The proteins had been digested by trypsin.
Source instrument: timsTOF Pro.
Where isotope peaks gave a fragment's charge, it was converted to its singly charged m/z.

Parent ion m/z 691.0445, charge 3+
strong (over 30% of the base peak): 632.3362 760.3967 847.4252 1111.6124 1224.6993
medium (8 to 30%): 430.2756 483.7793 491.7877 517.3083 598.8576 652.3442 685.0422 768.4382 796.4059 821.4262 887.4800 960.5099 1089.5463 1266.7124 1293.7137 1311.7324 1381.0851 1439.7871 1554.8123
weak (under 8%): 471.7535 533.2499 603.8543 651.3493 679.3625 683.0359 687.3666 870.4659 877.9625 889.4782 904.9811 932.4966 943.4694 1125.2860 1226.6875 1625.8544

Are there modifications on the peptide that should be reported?
Yep: hydroxyisobutyrylation on K8.

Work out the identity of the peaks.
m/z 430.28: y4
m/z 517.31: y5 +S
m/z 632.34: y6 +D
m/z 760.40: y7 +Q
m/z 847.43: y8 +S
m/z 960.51: y9 +I
m/z 1089.55: y10 +E
m/z 652.34: y11^2 +K(hib)
m/z 768.44: b7
m/z 491.79: b8^2 +K(hib)
m/z 1111.61: b9 +E
m/z 1224.70: b10 +I
m/z 1311.73: b11 +S
m/z 1439.79: b12 +Q
m/z 1554.81: b13 +D
m/z 821.43: b14^2 +S
m/z 877.96: b15^2 +L
m/z 471.75: y9-H2O^2
m/z 1293.71: b11-H2O
m/z 904.98: b16-NH3^2
m/z 685.04: p-H2O^3

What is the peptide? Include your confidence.
- LASHIFVK(hib)EISQDSLAAR	0.90

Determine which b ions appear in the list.
b7, b8, b9, b10, b11, b12, b13, b14 and b15.